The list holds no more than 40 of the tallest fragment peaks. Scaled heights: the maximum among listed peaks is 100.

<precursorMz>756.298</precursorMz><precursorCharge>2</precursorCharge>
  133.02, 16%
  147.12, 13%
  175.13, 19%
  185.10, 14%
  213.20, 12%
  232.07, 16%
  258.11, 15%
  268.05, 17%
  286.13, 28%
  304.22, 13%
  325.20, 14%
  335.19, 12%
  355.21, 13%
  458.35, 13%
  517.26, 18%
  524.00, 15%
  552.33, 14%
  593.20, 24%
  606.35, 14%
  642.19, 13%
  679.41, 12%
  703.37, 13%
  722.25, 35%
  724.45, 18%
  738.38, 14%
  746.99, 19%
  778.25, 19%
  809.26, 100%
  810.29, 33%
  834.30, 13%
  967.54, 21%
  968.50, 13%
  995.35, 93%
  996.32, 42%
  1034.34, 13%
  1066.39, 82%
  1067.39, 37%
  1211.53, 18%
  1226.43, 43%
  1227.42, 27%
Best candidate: DGLC(+57.02)AWSEEEC(+57.02)R (prob. 0.99)
Elemental formula: C60H90N18O24S2; Monoisotopic mass: 1510.5817 Da; Bonds covered: 8 of 11; From protein: Mesoderm induction early response protein 2 (MIER2, Q8N344); Residues: 297-308; Neutral mass: 1510.581 Da
Assignments:
m/z 175.13: y1
m/z 258.11: a3
m/z 268.05: b3-H2O
m/z 286.13: b3
m/z 335.19: y2
m/z 517.26: b5
m/z 593.20: y4
m/z 703.37: b6
m/z 722.25: y5
m/z 809.26: y6
m/z 810.29: y6 iso1
m/z 995.35: y7
m/z 996.32: y7 iso1
m/z 1066.39: y8
m/z 1067.39: y8 iso1
m/z 1226.43: y9
m/z 1227.42: y9 iso1

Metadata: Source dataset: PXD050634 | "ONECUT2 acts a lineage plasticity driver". Sample organism: Homo sapiens. Recorded for this sample: treatment: Myc-Trap pull-down (bait ONECUT2-myc); extract: Myc-Trap immunoprecipitate, in-gel tryptic digest. Proteins were digested with trypsin. MS instrument: Orbitrap Fusion Lumos. Fragment m/z values are accurate only to about 0.5.